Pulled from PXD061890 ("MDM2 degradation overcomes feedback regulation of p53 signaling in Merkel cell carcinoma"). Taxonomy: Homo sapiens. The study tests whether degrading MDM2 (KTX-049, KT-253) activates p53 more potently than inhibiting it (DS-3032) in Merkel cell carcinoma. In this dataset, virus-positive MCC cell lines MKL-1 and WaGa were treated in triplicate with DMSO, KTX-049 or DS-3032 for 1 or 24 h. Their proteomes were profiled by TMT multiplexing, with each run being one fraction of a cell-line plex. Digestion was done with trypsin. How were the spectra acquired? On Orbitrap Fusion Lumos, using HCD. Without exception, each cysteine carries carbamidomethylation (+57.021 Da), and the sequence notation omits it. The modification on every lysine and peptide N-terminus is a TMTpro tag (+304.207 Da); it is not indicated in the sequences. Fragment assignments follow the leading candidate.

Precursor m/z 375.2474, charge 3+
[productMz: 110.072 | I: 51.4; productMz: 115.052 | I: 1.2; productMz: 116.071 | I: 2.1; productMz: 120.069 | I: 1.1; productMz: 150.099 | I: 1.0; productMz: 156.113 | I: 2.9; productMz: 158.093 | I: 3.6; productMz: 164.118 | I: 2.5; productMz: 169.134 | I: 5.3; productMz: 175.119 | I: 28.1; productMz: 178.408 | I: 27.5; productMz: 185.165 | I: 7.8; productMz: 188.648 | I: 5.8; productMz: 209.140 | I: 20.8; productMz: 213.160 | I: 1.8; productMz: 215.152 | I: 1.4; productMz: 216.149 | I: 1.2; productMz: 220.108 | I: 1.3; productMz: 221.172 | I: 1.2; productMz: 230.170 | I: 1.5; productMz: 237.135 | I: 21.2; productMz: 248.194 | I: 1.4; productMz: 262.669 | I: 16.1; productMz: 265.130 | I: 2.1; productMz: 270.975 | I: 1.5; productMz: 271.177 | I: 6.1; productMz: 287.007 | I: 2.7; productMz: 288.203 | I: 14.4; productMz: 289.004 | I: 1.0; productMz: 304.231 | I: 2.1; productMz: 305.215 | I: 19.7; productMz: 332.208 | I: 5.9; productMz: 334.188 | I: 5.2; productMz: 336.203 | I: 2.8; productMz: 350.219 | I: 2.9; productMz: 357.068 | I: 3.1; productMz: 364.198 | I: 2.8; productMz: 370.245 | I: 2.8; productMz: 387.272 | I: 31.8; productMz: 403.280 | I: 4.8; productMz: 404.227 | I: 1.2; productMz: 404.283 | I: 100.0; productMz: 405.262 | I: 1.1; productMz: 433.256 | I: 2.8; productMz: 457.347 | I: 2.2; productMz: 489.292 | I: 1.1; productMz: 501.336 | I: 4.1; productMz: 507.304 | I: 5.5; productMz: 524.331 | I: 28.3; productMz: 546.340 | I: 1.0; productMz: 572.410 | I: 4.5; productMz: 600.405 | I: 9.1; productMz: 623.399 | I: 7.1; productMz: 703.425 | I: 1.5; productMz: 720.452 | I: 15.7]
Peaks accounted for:
imm H 110.072
y1-NH3 158.093
y1 175.119
internal-VI-CO 185.165
internal-VH-CO 209.140
internal-VI 213.160
internal-VH 237.135
y4 2+ 262.669
y2-NH3 271.177
y2 288.203
whole tag 305.215
internal-PVH 334.188
internal-VHV 336.203
internal-HVI 350.219
y3-NH3 370.245
y3 387.272
b1 404.283
internal-PVHV 433.256
b2 501.336
y4-NH3 507.304
y4 524.331
internal-PVHVI 546.340
a3 572.410
b3 600.405
y5 623.399
y6-NH3 703.425
y6 720.452
Candidate: VPVHVIR, 0.99
Modified residues: only the fixed ones; Precursor error: +0.5 ppm; Matched intensity: 82%; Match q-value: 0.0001; Protein match: Polypeptide N-acetylgalactosaminyltransferase 1 (GALNT1, Q10472); Location: 176-182; Precursor neutral mass: 1122.720 Da; Stretches of unproven order: none